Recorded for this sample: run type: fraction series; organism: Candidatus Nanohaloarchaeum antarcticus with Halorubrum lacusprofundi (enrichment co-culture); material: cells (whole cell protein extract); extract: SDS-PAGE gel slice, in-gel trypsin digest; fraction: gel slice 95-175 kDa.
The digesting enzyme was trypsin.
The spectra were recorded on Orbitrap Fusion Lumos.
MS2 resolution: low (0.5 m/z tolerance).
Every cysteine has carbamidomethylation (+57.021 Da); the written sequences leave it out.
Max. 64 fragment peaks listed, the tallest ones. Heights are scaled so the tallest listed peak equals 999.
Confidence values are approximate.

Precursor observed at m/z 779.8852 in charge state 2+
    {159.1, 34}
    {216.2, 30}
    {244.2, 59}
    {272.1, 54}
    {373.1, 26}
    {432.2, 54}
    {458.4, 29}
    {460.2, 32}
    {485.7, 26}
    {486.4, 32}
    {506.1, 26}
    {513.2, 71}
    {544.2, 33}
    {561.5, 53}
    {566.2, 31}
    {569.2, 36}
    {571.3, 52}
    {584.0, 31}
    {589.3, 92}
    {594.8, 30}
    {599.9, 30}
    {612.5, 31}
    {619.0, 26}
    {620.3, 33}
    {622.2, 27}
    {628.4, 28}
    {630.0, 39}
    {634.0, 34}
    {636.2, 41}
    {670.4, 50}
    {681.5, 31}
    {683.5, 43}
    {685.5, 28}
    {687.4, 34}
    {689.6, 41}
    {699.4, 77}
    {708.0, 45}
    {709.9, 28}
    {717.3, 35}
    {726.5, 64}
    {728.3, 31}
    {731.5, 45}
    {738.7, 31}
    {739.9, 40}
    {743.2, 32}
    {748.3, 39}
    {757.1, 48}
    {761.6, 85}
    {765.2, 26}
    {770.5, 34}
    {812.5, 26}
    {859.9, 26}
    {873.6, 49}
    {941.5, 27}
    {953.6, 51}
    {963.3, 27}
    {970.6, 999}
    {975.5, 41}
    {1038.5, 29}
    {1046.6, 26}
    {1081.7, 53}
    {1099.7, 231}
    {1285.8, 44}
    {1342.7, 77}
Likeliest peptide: SEGWEPFNVLQPR
Assignment confidence: 99%
Chemical formula: C71H103N19O21 | Monoisotopic mass: 1557.7576 Da | Intensity explained: 52% | Bonds covered: 9 of 12 | Residues the ladder does not order: S1-E2, L10-Q11, P12-R13
Fragment annotation: imm(W) = 159.1, y2 = 272.1, a4 = 432.2, b4 = 460.2, b5-H2O = 571.3, b5 = 589.3, y5 = 612.5, y6 = 726.5, y7 = 873.6, y8-NH3 = 953.6, y8 = 970.6, b9 = 1046.6, y9-H2O = 1081.7, y9 = 1099.7, y10 = 1285.8, y11 = 1342.7